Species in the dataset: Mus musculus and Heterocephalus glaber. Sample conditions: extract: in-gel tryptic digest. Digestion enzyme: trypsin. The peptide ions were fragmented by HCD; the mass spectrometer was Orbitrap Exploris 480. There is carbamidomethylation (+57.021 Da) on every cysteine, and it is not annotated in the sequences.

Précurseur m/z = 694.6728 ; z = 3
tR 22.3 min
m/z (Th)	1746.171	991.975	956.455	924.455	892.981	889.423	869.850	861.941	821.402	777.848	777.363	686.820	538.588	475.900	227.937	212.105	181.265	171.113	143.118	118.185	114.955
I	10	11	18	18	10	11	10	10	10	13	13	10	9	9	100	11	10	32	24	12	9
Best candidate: VAASSIVQM(ox)KDDHDKM(ox)FK (60%)
Marked peaks:
- 821.40: y6
- 777.36: y12²⁺
- 956.46: y16²⁺
- 991.98: y17²⁺
- 171.11: b2
- 924.46: y16-CH4SO²⁺
- 143.12: a2